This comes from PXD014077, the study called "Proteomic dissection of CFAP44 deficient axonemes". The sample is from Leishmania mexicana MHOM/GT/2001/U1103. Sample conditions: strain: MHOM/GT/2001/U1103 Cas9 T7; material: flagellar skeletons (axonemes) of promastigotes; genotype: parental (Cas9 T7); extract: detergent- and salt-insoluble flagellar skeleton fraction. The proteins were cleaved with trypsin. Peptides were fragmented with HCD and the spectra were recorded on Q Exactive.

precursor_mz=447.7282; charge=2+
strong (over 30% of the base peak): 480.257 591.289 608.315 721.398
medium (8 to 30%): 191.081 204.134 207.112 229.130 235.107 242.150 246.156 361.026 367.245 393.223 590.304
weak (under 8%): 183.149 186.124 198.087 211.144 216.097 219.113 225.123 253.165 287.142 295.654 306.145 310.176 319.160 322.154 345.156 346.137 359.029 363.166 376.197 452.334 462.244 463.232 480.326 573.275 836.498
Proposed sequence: [Acetyl]-MIQSFAR, near certain, 99%
Modifications: acetylation on the N-terminus
Elemental formula: C39H63N11O11S
Theoretical neutral mass: 893.4429 Da
Backbone bonds with an ion: 5 of 6
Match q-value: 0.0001
Protein: Cilia- and flagella-associated protein 43 (LMXM_30_3150, E9B2B6)
Protein positions: 1-7
Species: Leishmania mexicana
Order taken from the database: A6-R7
Fragment assignments: QS-H2O internal at 198.087; SF-CO internal at 207.112; QS internal at 216.097; FA internal at 219.113; y2-NH3 at 229.130; SF internal at 235.107; IQ internal at 242.150; y2 at 246.156; b2 at 287.142; y5-H2O 2+ at 295.654; SFA internal at 306.145; QSF-H2O internal at 345.156; QSF internal at 363.166; y3-NH3 at 376.197; y3 at 393.223; y4-H2O at 462.244; y4-NH3 at 463.232; y4 at 480.257; y5-H2O at 590.304; y5-NH3 at 591.289; y5 at 608.315; y6 at 721.398